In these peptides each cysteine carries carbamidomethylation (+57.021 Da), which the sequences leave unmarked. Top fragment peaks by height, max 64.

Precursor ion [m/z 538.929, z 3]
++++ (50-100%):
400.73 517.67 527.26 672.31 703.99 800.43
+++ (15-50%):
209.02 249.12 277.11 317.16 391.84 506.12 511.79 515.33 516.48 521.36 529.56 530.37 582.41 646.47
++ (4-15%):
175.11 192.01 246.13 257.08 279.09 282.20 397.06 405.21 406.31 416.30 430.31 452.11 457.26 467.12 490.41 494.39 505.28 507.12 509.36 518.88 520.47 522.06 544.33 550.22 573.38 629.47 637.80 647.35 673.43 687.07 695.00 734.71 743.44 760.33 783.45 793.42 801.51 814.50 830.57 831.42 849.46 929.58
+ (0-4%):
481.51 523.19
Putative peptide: AHNEPSWM(ox)TELRK (confidence 99%)
Chemical formula: C69H107N21O22S
Calculated monoisotopic mass: 1613.7620 Da
Share of listed intensity explained: 23%
Species: Staphylococcus aureus
Observed mass: 1613.765 Da
Peak annotations:
| m/z | ion |
|---|---|
| 703.99 | y11^2+ |
| 582.41 | y9^2+ |
| 515.33 | y12^3+ |
| 646.47 | y5 |
| 209.02 | b2 |
| 695.00 | y11-H2O^2+ |
| 647.35 | y5 M+1 |
| 734.71 | b12^2+ |
| 452.11 | b4 |
| 416.30 | y3 |
| 793.42 | y6 |

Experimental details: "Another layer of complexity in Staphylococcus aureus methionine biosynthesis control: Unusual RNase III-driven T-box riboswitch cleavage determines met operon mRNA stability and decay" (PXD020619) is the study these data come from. Organism(s): Staphylococcus aureus subsp. aureus str. Newman. Experimental condition: strain: Newman; material: cells; medium: chemically defined medium without methionine; treatment: methionine addition after methionine deprivation; dose: 10 mM methionine; time: 60 min after methionine addition; method: Orbitrap Elite, label-free. Digestion was done with trypsin. Fragmentation method: CID. The fragment scans are low resolution (about ±0.5 m/z).